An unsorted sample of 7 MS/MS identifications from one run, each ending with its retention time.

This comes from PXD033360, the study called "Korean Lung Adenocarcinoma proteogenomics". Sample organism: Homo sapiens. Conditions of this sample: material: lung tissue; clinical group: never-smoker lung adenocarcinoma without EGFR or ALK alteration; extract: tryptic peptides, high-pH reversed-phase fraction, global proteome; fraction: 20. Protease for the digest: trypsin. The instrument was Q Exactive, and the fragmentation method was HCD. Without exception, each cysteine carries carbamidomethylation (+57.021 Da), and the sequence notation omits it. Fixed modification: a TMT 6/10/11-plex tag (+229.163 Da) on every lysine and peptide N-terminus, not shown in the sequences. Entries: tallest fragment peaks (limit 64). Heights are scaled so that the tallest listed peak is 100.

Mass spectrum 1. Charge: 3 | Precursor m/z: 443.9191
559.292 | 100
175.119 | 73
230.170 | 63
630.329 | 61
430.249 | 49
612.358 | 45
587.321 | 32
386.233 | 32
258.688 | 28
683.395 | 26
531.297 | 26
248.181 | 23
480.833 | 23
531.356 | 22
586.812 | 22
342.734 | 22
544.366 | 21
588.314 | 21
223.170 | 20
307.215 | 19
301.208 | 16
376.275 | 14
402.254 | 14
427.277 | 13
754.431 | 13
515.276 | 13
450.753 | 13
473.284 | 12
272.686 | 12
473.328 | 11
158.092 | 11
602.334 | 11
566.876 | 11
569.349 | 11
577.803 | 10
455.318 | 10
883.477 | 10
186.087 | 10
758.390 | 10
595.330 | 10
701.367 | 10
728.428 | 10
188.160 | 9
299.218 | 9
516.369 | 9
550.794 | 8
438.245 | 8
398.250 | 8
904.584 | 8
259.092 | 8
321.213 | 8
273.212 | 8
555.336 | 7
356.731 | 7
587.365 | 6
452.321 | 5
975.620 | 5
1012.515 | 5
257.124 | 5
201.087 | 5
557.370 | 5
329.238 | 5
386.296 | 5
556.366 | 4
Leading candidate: AEEAAGQLRR, firm, 99%
Annotation:
559.292 | 100 b3
175.119 | 73 y1
230.170 | 63 tag ion
630.329 | 61 b4
430.249 | 49 b2
612.358 | 45 y5-17
587.321 | 32 none
386.233 | 32 y7^2
258.688 | 28 none
683.395 | 26 y6-17
531.297 | 26 a3
248.181 | 23 none
480.833 | 23 none
531.356 | 22 none
586.812 | 22 none
342.734 | 22 none
544.366 | 21 none
588.314 | 21 none
223.170 | 20 none
307.215 | 19 none
301.208 | 16 b1
376.275 | 14 none
402.254 | 14 a2
427.277 | 13 y3-17
754.431 | 13 y7-17
515.276 | 13 y9^2
450.753 | 13 y8^2
473.284 | 12 none
272.686 | 12 none
473.328 | 11 none
158.092 | 11 y1-17
602.334 | 11 a4
566.876 | 11 none
569.349 | 11 none
577.803 | 10 none
455.318 | 10 none
883.477 | 10 y8-17
186.087 | 10 int GQ
758.390 | 10 b6
595.330 | 10 none
701.367 | 10 b5
728.428 | 10 none
188.160 | 9 none
299.218 | 9 none
516.369 | 9 none
550.794 | 8 none
438.245 | 8 precursor-17^3
398.250 | 8 int QLR
904.584 | 8 none
259.092 | 8 int EE
321.213 | 8 none
273.212 | 8 a1
555.336 | 7 y4-17
356.731 | 7 none
587.365 | 6 none
452.321 | 5 none
975.620 | 5 none
1012.515 | 5 y9-17
257.124 | 5 int AGQ
201.087 | 5 int EA
557.370 | 5 none
329.238 | 5 none
386.296 | 5 none
556.366 | 4 none
Retention time: 82.3 min

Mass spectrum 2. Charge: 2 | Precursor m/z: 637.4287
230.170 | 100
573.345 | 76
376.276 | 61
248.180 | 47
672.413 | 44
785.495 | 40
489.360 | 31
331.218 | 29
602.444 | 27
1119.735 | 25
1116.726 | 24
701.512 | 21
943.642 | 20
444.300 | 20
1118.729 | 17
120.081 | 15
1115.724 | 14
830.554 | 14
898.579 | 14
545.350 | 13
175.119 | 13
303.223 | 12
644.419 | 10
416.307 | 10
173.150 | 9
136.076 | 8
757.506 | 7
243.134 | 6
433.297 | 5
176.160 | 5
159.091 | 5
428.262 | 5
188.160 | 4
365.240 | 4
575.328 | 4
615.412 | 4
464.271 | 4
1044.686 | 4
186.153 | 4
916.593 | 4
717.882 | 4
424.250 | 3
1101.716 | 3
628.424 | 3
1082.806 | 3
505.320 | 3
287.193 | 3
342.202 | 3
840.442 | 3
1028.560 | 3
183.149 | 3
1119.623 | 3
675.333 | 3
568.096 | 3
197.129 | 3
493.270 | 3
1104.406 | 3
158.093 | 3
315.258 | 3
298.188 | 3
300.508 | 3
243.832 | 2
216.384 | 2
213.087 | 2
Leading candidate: TLEVLLK, firm, 99%
Annotation:
230.170 | 100 tag ion
573.345 | 76 b3
376.276 | 61 y1
248.180 | 47 none
672.413 | 44 b4
785.495 | 40 b5
489.360 | 31 y2
331.218 | 29 b1
602.444 | 27 y3
1119.735 | 25 none
1116.726 | 24 none
701.512 | 21 y4
943.642 | 20 y6
444.300 | 20 b2
1118.729 | 17 none
120.081 | 15 none
1115.724 | 14 none
830.554 | 14 y5
898.579 | 14 b6
545.350 | 13 a3
175.119 | 13 none
303.223 | 12 a1
644.419 | 10 a4
416.307 | 10 a2
173.150 | 9 none
136.076 | 8 none
757.506 | 7 a5
243.134 | 6 int LE
433.297 | 5 none
176.160 | 5 none
159.091 | 5 none
428.262 | 5 none
188.160 | 4 none
365.240 | 4 none
575.328 | 4 none
615.412 | 4 none
464.271 | 4 none
1044.686 | 4 none
186.153 | 4 none
916.593 | 4 none
717.882 | 4 none
424.250 | 3 none
1101.716 | 3 none
628.424 | 3 precursor-18^2
1082.806 | 3 none
505.320 | 3 none
287.193 | 3 none
342.202 | 3 int LEV
840.442 | 3 none
1028.560 | 3 none
183.149 | 3 none
1119.623 | 3 none
675.333 | 3 none
568.096 | 3 none
197.129 | 3 none
493.270 | 3 none
1104.406 | 3 none
158.093 | 3 none
315.258 | 3 none
298.188 | 3 none
300.508 | 3 none
243.832 | 2 none
216.384 | 2 none
213.087 | 2 none
Retention time: 157.7 min

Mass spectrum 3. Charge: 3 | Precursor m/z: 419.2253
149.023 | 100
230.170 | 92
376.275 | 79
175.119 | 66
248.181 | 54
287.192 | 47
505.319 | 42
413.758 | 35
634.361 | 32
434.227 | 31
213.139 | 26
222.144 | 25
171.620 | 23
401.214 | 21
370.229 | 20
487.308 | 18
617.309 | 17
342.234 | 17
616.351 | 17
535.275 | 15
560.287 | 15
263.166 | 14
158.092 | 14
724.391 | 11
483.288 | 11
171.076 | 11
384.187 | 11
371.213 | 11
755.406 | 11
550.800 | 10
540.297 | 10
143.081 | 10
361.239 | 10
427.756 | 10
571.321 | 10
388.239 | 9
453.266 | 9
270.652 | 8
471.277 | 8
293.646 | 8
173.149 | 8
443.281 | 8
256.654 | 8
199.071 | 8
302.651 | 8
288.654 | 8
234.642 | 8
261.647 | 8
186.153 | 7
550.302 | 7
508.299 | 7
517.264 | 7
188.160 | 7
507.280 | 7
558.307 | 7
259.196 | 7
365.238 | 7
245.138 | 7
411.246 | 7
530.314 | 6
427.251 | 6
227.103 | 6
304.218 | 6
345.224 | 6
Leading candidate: GM(+15.99)TSEEK, firm, 99%
Annotation:
149.023 | 100 none
230.170 | 92 tag ion
376.275 | 79 y1
175.119 | 66 none
248.181 | 54 none
287.192 | 47 b1
505.319 | 42 y2
413.758 | 35 none
634.361 | 32 y3
434.227 | 31 b2
213.139 | 26 none
222.144 | 25 none
171.620 | 23 none
401.214 | 21 none
370.229 | 20 b2-64
487.308 | 18 y2-18
617.309 | 17 none
342.234 | 17 none
616.351 | 17 y3-18
535.275 | 15 b3
560.287 | 15 none
263.166 | 14 none
158.092 | 14 none
724.391 | 11 none
483.288 | 11 none
171.076 | 11 none
384.187 | 11 none
371.213 | 11 none
755.406 | 11 none
550.800 | 10 none
540.297 | 10 none
143.081 | 10 none
361.239 | 10 none
427.756 | 10 none
571.321 | 10 none
388.239 | 9 none
453.266 | 9 none
270.652 | 8 none
471.277 | 8 b3-64
293.646 | 8 none
173.149 | 8 none
443.281 | 8 none
256.654 | 8 none
199.071 | 8 none
302.651 | 8 none
288.654 | 8 none
234.642 | 8 none
261.647 | 8 none
186.153 | 7 none
550.302 | 7 none
508.299 | 7 none
517.264 | 7 b3-18
188.160 | 7 none
507.280 | 7 a3
558.307 | 7 b4-64
259.196 | 7 a1
365.238 | 7 none
245.138 | 7 none
411.246 | 7 none
530.314 | 6 none
427.251 | 6 none
227.103 | 6 none
304.218 | 6 none
345.224 | 6 none
Retention time: 75.3 min

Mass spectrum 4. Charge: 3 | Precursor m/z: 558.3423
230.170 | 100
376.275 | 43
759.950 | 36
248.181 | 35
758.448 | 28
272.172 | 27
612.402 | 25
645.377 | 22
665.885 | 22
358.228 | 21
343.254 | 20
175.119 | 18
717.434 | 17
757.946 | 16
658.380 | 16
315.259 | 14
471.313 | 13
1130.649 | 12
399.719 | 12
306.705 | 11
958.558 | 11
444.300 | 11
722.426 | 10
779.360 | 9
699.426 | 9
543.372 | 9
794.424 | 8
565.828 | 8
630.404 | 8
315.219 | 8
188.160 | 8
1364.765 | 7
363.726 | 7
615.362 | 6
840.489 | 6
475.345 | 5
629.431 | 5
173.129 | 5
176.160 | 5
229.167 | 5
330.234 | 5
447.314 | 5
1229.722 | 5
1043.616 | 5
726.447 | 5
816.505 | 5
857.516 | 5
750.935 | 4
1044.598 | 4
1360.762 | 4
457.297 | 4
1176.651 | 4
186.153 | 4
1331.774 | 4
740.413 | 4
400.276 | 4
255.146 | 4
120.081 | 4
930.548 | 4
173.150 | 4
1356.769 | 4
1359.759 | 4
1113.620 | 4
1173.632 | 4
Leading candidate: LTVSSVNNPRK, firm, 99%
Annotation:
230.170 | 100 tag ion
376.275 | 43 y1
759.950 | 36 none
248.181 | 35 none
758.448 | 28 none
272.172 | 27 none
612.402 | 25 none
645.377 | 22 none
665.885 | 22 y10^2
358.228 | 21 none
343.254 | 20 b1
175.119 | 18 none
717.434 | 17 b5
757.946 | 16 none
658.380 | 16 none
315.259 | 14 a1
471.313 | 13 none
1130.649 | 12 y8
399.719 | 12 none
306.705 | 11 y3-17^2
958.558 | 11 none
444.300 | 11 b2
722.426 | 10 none
779.360 | 9 none
699.426 | 9 b5-18
543.372 | 9 b3
794.424 | 8 none
565.828 | 8 y8^2
630.404 | 8 b4
315.219 | 8 y3^2
188.160 | 8 none
1364.765 | 7 none
363.726 | 7 y4-17^2
615.362 | 6 y9^2
840.489 | 6 y5-17
475.345 | 5 none
629.431 | 5 y3
173.129 | 5 none
176.160 | 5 none
229.167 | 5 none
330.234 | 5 none
447.314 | 5 none
1229.722 | 5 y9
1043.616 | 5 y7
726.447 | 5 y4-17
816.505 | 5 b6
857.516 | 5 y5
750.935 | 4 none
1044.598 | 4 b8
1360.762 | 4 none
457.297 | 4 none
1176.651 | 4 none
186.153 | 4 none
1331.774 | 4 none
740.413 | 4 none
400.276 | 4 none
255.146 | 4 none
120.081 | 4 none
930.548 | 4 b7
173.150 | 4 none
1356.769 | 4 none
1359.759 | 4 none
1113.620 | 4 y8-17
1173.632 | 4 none
Retention time: 102.9 min

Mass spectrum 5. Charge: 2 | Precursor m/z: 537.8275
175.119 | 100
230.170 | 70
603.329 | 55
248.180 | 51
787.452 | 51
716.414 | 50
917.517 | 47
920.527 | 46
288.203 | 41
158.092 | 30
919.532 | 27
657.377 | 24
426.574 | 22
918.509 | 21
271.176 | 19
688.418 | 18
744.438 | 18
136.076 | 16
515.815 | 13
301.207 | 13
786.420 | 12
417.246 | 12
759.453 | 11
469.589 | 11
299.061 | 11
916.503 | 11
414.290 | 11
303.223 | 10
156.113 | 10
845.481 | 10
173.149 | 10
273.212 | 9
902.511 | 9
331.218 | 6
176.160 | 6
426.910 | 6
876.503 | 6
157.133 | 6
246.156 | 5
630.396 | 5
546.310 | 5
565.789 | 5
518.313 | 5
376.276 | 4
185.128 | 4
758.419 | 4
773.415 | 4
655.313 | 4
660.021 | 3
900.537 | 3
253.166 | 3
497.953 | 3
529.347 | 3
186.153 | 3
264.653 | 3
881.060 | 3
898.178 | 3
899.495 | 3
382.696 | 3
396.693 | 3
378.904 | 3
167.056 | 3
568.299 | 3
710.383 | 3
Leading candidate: TNTGLALR, firm, 99%
Annotation:
175.119 | 100 y1
230.170 | 70 tag ion
603.329 | 55 b4
248.180 | 51 none
787.452 | 51 b6
716.414 | 50 b5
917.517 | 47 none
920.527 | 46 none
288.203 | 41 y2
158.092 | 30 y1-17
919.532 | 27 none
657.377 | 24 none
426.574 | 22 none
918.509 | 21 none
271.176 | 19 y2-17
688.418 | 18 a5
744.438 | 18 y7
136.076 | 16 none
515.815 | 13 none
301.207 | 13 none
786.420 | 12 none
417.246 | 12 none
759.453 | 11 a6
469.589 | 11 none
299.061 | 11 none
916.503 | 11 none
414.290 | 11 none
303.223 | 10 a1
156.113 | 10 none
845.481 | 10 none
173.149 | 10 none
273.212 | 9 none
902.511 | 9 none
331.218 | 6 b1
176.160 | 6 none
426.910 | 6 none
876.503 | 6 none
157.133 | 6 int LA-28
246.156 | 5 none
630.396 | 5 y6
546.310 | 5 b3
565.789 | 5 none
518.313 | 5 a3
376.276 | 4 none
185.128 | 4 int LA
758.419 | 4 none
773.415 | 4 none
655.313 | 4 none
660.021 | 3 none
900.537 | 3 b7
253.166 | 3 none
497.953 | 3 none
529.347 | 3 y5
186.153 | 3 none
264.653 | 3 none
881.060 | 3 none
898.178 | 3 none
899.495 | 3 none
382.696 | 3 none
396.693 | 3 none
378.904 | 3 none
167.056 | 3 none
568.299 | 3 none
710.383 | 3 none
Retention time: 105.5 min

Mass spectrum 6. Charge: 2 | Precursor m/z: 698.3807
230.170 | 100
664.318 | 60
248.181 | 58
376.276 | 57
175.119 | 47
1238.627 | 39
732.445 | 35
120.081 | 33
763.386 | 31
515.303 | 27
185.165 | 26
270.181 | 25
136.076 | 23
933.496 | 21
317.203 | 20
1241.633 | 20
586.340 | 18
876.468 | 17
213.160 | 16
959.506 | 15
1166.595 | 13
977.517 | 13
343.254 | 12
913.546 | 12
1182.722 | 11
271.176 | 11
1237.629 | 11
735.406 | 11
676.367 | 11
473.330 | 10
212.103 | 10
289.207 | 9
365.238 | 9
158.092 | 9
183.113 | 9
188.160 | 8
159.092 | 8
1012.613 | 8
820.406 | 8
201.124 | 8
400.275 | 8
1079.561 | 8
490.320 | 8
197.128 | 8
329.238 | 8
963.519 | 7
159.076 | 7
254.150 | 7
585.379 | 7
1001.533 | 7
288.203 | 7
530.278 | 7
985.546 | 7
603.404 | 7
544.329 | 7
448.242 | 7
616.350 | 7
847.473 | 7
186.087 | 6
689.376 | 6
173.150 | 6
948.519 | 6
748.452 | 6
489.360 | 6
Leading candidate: SMTDVLTMLR, firm, 99%
Annotation:
230.170 | 100 tag ion
664.318 | 60 b4
248.181 | 58 none
376.276 | 57 none
175.119 | 47 y1
1238.627 | 39 none
732.445 | 35 y6
120.081 | 33 none
763.386 | 31 b5
515.303 | 27 none
185.165 | 26 none
270.181 | 25 none
136.076 | 23 none
933.496 | 21 none
317.203 | 20 b1
1241.633 | 20 none
586.340 | 18 none
876.468 | 17 b6
213.160 | 16 none
959.506 | 15 b7-18
1166.595 | 13 none
977.517 | 13 b7
343.254 | 12 none
913.546 | 12 none
1182.722 | 11 none
271.176 | 11 y2-17
1237.629 | 11 none
735.406 | 11 none
676.367 | 11 none
473.330 | 10 none
212.103 | 10 none
289.207 | 9 a1
365.238 | 9 none
158.092 | 9 y1-17
183.113 | 9 none
188.160 | 8 none
159.092 | 8 none
1012.613 | 8 none
820.406 | 8 none
201.124 | 8 none
400.275 | 8 none
1079.561 | 8 y9
490.320 | 8 none
197.128 | 8 none
329.238 | 8 none
963.519 | 7 none
159.076 | 7 none
254.150 | 7 none
585.379 | 7 none
1001.533 | 7 none
288.203 | 7 y2
530.278 | 7 none
985.546 | 7 none
603.404 | 7 none
544.329 | 7 none
448.242 | 7 b2
616.350 | 7 y5-17
847.473 | 7 y7
186.087 | 6 none
689.376 | 6 precursor-18^2
173.150 | 6 none
948.519 | 6 y8
748.452 | 6 none
489.360 | 6 none
Retention time: 168.8 min

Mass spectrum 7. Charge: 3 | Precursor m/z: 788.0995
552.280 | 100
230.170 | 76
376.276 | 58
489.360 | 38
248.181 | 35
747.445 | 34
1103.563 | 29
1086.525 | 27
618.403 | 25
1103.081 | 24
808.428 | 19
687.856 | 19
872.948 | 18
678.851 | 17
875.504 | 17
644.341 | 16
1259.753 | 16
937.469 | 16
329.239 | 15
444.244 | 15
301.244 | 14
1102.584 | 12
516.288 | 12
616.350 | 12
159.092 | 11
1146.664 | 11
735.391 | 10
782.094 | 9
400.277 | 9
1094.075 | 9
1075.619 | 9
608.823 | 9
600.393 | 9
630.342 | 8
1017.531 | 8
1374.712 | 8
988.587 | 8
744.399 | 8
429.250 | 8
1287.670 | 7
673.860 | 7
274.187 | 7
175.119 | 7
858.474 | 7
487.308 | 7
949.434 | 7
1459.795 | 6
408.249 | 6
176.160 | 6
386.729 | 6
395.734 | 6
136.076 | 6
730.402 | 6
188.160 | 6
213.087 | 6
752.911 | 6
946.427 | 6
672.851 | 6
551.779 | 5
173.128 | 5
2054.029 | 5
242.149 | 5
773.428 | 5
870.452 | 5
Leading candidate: VASERDTDIASLQEELK, firm, 99%
Annotation:
552.280 | 100 b8^2
230.170 | 76 tag ion
376.276 | 58 y1
489.360 | 38 y2
248.181 | 35 none
747.445 | 34 y4
1103.563 | 29 b8
1086.525 | 27 b8-17
618.403 | 25 y3
1103.081 | 24 none
808.428 | 19 b13^2
687.856 | 19 b11^2
872.948 | 18 b14^2
678.851 | 17 b11-18^2
875.504 | 17 y5
644.341 | 16 b10^2
1259.753 | 16 none
937.469 | 16 b15^2
329.239 | 15 b1
444.244 | 15 b6^2
301.244 | 14 a1
1102.584 | 12 none
516.288 | 12 none
616.350 | 12 b4
159.092 | 11 none
1146.664 | 11 y8
735.391 | 10 b12-18^2
782.094 | 9 precursor-18^3
400.277 | 9 b2
1094.075 | 9 none
1075.619 | 9 y7
608.823 | 9 b9^2
600.393 | 9 y3-18
630.342 | 8 none
1017.531 | 8 y16^2
1374.712 | 8 b11
988.587 | 8 y6
744.399 | 8 b12^2
429.250 | 8 y5-18^2
1287.670 | 7 b10
673.860 | 7 none
274.187 | 7 none
175.119 | 7 none
858.474 | 7 y5-17
487.308 | 7 b3
949.434 | 7 none
1459.795 | 6 none
408.249 | 6 none
176.160 | 6 none
386.729 | 6 b5^2
395.734 | 6 none
136.076 | 6 none
730.402 | 6 none
188.160 | 6 none
213.087 | 6 none
752.911 | 6 none
946.427 | 6 none
672.851 | 6 none
551.779 | 5 none
173.128 | 5 none
2054.029 | 5 none
242.149 | 5 int LQ
773.428 | 5 none
870.452 | 5 b6-17
Retention time: 144.0 min